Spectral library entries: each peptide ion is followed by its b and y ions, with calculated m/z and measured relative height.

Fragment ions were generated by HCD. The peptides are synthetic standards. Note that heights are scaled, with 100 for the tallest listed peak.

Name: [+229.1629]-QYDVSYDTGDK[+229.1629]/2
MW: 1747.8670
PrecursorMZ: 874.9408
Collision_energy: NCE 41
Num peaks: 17
358.229 56 b1
376.276 63 y1
491.303 6 y2
521.292 16 b2
548.324 14 y3
636.319 100 b3
649.372 28 y4
735.387 14 b4
764.399 10 y5
822.419 13 b5
927.462 5 y6
985.483 2 b6
1014.494 8 y7
1100.510 13 b7
1113.562 6 y8
1373.606 3 b10
1391.653 4 y10

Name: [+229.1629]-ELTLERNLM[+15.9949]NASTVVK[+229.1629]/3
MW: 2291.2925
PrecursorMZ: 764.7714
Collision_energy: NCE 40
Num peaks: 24
359.213 46 b1
376.276 100 y1
472.297 29 b2
475.344 62 y2
486.290 17 b6(2+)
543.311 12 b7(2+)
547.807 1 y8(2+)
573.345 32 b3
574.413 26 y3
599.853 7 b8(2+)
673.371 2 b9(2+)
675.460 25 y4
686.429 32 b4
739.422 2 y11(2+)
762.492 31 y5
809.427 3 b12(2+)
815.471 36 b5
833.529 18 y6
859.951 3 b13(2+)
947.572 15 y7
971.572 5 b6
1085.615 2 b7
1198.699 3 b8
1917.031 6 b15

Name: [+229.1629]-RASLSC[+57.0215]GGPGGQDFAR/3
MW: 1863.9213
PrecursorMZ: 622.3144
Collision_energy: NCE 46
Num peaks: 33
175.119 92 y1
193.639 15 b1(2+)
246.156 17 y2
272.674 19 b3(2+)
329.216 5 b4(2+)
372.732 10 b5(2+)
386.271 14 b1
393.224 100 y3
424.206 7 y8(2+)
452.747 17 b6(2+)
457.308 3 b2
481.258 25 b7(2+)
508.251 17 y4
509.769 48 b8(2+)
544.340 14 b3
558.295 6 b9(2+)
586.806 17 b10(2+)
615.317 6 b11(2+)
636.310 6 y5
657.424 8 b4
679.346 4 b12(2+)
693.331 25 y6
736.859 8 b13(2+)
744.457 9 b5
750.353 83 y7
847.406 27 y8
904.427 11 y9
961.449 23 y10
1018.530 17 b8
1121.479 4 y11
1172.604 1 b10
1208.511 4 y12
1229.626 1 b11

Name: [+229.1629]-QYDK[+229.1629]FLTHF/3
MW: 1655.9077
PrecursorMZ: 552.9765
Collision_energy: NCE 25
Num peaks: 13
120.081 10 imm(F)
166.086 9 y1
303.145 32 y2
358.229 3 b1
404.193 10 y3
497.292 14 b4(2+)
511.305 9 y6(2+)
517.277 2 y4
570.826 19 b5(2+)
627.368 40 b6(2+)
636.319 8 b3
677.892 100 b7(2+)
746.422 7 b8(2+)

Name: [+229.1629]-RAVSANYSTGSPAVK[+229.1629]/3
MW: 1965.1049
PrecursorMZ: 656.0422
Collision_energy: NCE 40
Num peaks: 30
193.639 1 b1(2+)
229.158 1 b2(2+)
278.692 1 b3(2+)
322.221 23 y4(2+)
357.727 7 b5(2+)
376.276 100 y1
386.271 9 b1
414.748 65 b6(2+)
457.308 2 b2
475.344 76 y2
496.280 29 b7(2+)
539.796 27 b8(2+)
546.381 65 y3
556.377 4 b3
590.320 8 b9(2+)
618.830 14 b10(2+)
643.434 98 y4
662.359 7 y11(2+)
714.446 10 b5
730.466 13 y5
746.391 2 b13(2+)
787.488 22 y6
828.489 56 b6
888.535 12 y7
975.567 9 y8
991.552 7 b7
1078.584 7 b8
1179.632 2 b9
1236.653 6 b10
1323.685 4 b11

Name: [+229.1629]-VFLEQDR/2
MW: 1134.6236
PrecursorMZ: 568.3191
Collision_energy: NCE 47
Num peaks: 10
175.119 100 y1
290.146 9 y2
329.239 58 b1
418.204 18 y3
476.307 71 b2
547.247 6 y4
589.391 23 b3
660.331 5 y5
718.434 11 b4
807.400 8 y6

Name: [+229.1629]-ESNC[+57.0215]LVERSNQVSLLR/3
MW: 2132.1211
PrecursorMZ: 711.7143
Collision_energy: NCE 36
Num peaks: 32
175.119 100 y1
288.203 5 y2
359.213 22 b1
401.287 4 y3
446.245 7 b2
488.319 14 y4
536.815 29 y9(2+)
560.288 17 b3
587.388 9 y5
601.336 4 y10(2+)
609.311 13 b8(2+)
650.870 14 y11(2+)
652.827 4 b9(2+)
707.412 9 y12(2+)
709.848 12 b10(2+)
715.446 8 y6
720.318 36 b4
773.878 37 b11(2+)
787.428 5 y13(2+)
823.412 22 b12(2+)
829.489 12 y7
833.402 30 b5
844.449 7 y14(2+)
866.928 63 b13(2+)
887.965 36 y15(2+)
916.521 33 y8
923.470 38 b14(2+)
932.471 18 b6
980.012 37 b15(2+)
1061.513 12 b7
1072.622 1 y9
1304.647 7 b9

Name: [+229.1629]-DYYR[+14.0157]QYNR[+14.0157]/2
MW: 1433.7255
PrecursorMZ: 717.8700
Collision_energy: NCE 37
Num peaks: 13
189.135 41 y1
303.178 3 y2
345.197 19 b1
421.224 1 b4(2+)
464.243 2 y6(2+)
466.241 4 y3
508.260 9 b2
545.775 100 y7(2+)
594.299 10 y4
623.806 6 b7(2+)
671.324 11 b3
1132.562 2 b6
1246.605 13 b7

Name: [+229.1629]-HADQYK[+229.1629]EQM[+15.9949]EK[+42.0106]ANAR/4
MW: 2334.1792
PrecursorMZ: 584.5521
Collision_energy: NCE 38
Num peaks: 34
175.119 14 y1
184.118 6 b1(2+)
219.637 2 b2(2+)
246.156 9 y2
277.150 54 b3(2+)
301.174 5 y5(2+)
341.180 60 b4(2+)
360.199 29 y3
365.696 1 y6(2+)
367.229 31 b1
401.229 49 b6(3+)
422.711 9 b5(2+)
431.236 100 y4
438.266 13 b2
439.213 4 y7(2+)
444.243 29 b7(3+)
486.930 11 b8(3+)
535.941 3 b9(3+)
552.286 3 y11(3+)
553.293 60 b3
578.956 1 b10(3+)
601.342 94 y5
665.861 44 b7(2+)
681.352 32 b4
729.891 30 b8(2+)
730.384 61 y6
746.393 9 y10(2+)
803.408 3 b9(2+)
827.925 5 y11(2+)
867.930 8 b10(2+)
877.420 16 y7
952.982 1 b11(2+)
1005.478 3 y8
1134.521 2 y9

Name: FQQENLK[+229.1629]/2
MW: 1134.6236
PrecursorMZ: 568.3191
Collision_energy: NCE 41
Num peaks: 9
276.134 29 b2
376.276 100 y1
404.193 3 b3
489.360 36 y2
494.785 8 y6(2+)
533.235 2 b4
603.403 41 y3
732.445 25 y4
860.504 18 y5

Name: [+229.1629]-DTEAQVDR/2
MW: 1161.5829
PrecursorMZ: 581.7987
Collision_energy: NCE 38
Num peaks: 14
175.119 100 y1
290.146 4 y2
345.197 23 b1
389.214 3 y3
446.245 6 b2
517.273 2 y4
575.287 33 b3
588.310 21 y5
646.325 27 b4
717.353 5 y6
774.383 42 b5
818.400 26 y7
873.452 9 b6
988.478 33 b7

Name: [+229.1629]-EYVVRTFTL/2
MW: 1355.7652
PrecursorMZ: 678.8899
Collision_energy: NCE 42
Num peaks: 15
132.102 7 y1
233.150 24 y2
359.213 49 b1
438.761 21 b5(2+)
481.266 2 y4
489.285 5 b6(2+)
522.276 55 b2
562.819 5 b7(2+)
613.343 8 b8(2+)
621.345 100 b3
637.367 6 y5
720.413 39 b4
736.435 9 y6
835.504 10 y7
998.567 25 y8